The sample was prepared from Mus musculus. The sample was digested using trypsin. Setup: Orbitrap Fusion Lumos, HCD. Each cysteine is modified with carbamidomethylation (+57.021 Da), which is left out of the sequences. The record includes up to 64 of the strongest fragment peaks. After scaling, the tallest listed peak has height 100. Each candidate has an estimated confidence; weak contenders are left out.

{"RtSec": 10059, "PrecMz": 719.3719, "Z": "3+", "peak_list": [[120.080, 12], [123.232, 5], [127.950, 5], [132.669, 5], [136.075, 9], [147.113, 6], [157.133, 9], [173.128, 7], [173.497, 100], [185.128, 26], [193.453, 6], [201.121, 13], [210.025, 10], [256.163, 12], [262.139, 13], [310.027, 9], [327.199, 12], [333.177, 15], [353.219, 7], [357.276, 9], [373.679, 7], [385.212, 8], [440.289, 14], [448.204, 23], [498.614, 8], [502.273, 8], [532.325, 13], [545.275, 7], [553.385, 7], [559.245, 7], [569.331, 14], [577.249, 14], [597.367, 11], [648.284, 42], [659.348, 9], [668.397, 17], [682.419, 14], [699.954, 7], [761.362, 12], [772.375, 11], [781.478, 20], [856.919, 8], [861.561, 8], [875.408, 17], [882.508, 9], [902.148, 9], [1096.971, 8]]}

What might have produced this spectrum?
IAIAALEVLEEENLAEN(deam)ADK - 98%

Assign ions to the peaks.
648.28 y6, 185.13 b2, 448.20 y4, 781.48 b8, 875.41 y8, 333.18 y3, 682.42 b7, 440.29 b5, 577.25 y5, 262.14 y2, 256.16 int. AIA, 761.36 y7, 327.20 int. AIAA, 157.13 a2, 559.25 y5-H2O, 147.11 y1

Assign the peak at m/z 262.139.
At m/z 262.139 the ion is y2, which denotes the last 2 residues (DK), charge 1+.